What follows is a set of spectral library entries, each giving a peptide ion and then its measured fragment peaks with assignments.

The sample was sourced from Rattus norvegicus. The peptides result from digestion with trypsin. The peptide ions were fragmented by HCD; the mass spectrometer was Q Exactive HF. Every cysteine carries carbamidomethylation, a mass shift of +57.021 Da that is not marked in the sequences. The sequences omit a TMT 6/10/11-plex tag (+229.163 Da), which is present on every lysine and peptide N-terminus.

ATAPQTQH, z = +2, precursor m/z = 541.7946
101.07	9	immonium Q
110.07	65	immonium H
110.12	3	?
112.09	4	?
115.09	7	?
117.54	3	?
136.08	4	?
141.73	3	?
152.73	3	?
156.08	100	y1
158.09	4	?
175.12	24	?
217.87	32	?
221.10	6	?
226.12	5	int(PQ)
230.17	14	intact tag
248.12	5	y4-H2O++
248.18	13	?
249.10	9	?
266.13	10	y2-H2O
267.11	17	y2-NH3
284.13	5	y2
294.19	6	?
301.21	6	b1
304.30	6	?
309.16	4	int(PQT-H2O)
327.17	6	int(PQT)
358.23	6	?
385.19	6	y3
391.22	6	?
402.25	11	b2
412.56	5	?
428.73	4	?
445.30	4	a3
473.29	49	b3
487.79	6	?
509.80	4	?
513.08	6	?
523.28	6	?
524.27	4	?
532.79	5	precursor-H2O++
533.28	4	precursor-NH3++
605.22	3	?
670.40	4	?
698.41	23	b5
699.39	4	?
781.44	6	b6-H2O
799.45	18	b6
816.48	7	?
899.50	6	?
908.43	5	?
909.50	5	b7-H2O
924.44	5	?
925.46	7	?
926.45	6	?
927.51	18	b7
928.49	5	?
1121.40	3	?
Confidence in the match: 99%